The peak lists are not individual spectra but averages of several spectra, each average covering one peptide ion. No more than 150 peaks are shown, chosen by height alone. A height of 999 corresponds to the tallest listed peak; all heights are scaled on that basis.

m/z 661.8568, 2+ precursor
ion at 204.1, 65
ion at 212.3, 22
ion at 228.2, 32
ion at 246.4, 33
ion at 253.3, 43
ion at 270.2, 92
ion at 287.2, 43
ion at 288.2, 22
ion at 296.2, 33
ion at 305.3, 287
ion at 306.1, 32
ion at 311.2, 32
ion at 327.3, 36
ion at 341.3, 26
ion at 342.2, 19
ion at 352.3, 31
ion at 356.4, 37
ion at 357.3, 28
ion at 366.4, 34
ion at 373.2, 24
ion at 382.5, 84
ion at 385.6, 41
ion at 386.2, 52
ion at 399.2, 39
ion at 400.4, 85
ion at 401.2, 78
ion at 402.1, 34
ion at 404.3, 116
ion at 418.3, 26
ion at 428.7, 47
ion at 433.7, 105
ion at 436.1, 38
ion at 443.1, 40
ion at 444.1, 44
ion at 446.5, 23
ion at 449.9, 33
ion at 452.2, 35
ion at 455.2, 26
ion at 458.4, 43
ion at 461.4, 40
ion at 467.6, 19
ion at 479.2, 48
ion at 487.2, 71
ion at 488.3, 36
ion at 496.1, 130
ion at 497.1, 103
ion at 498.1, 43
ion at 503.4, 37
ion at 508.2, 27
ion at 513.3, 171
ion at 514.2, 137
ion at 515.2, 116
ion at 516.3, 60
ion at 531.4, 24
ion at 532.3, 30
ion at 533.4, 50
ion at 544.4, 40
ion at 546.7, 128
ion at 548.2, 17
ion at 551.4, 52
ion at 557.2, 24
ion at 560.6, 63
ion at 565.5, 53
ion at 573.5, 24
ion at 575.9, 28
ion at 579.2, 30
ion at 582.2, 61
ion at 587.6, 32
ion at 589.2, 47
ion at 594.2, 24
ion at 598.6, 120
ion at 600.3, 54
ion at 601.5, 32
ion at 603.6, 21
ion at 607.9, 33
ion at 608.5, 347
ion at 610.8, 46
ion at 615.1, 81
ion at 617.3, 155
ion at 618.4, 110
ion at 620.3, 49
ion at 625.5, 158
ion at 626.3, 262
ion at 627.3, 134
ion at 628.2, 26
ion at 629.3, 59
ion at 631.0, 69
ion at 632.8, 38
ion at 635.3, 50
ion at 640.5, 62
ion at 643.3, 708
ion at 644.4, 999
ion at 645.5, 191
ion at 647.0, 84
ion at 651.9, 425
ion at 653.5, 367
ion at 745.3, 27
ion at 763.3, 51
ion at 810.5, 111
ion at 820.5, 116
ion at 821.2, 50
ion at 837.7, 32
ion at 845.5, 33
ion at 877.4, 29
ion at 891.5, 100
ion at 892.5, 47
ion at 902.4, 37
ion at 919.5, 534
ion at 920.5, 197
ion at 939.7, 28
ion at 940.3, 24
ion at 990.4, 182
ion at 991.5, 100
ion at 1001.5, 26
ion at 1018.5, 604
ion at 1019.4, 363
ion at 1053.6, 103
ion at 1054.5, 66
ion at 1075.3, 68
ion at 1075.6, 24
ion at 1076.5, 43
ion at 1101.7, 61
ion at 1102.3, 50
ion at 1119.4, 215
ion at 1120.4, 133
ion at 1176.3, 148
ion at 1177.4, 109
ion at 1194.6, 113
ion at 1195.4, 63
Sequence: LRNEYSGVVTGK (99%)
Mods: none | Theoretical neutral mass: 1321.6990 Da | Share of listed intensity explained: 30% | Backbone bonds with an ion: 7 of 11 | Organism: Schizosaccharomyces pombe | Residues the ladder does not order: L1-R2, N3-E4, Y5-S6, G11-K12
Fragment assignments: y2 204.1 | y3 305.3 | y4 404.3 | y5 503.4 | y8 810.5 | y10 1053.6 | b2 270.2 | b4 513.3 | b6 763.3 | b7 820.5 | b8 919.5 | b9 1018.5 | b10 1119.4 | y3-H2O 287.2 | y4-H2O 386.2 | b2-NH3 253.3 | b4-NH3 496.1 | b6-H2O 745.3 | b8-NH3 902.4 | b9-NH3 1001.5 | a8 891.5 | b8 isotope 920.5 | b9 isotope 1019.4 | y10 isotope 1054.5 | b10 isotope 1120.4

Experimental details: The sample was taken from Schizosaccharomyces pombe. Fragmentation mode: CID. Expect fragment mass errors of up to 0.5 m/z.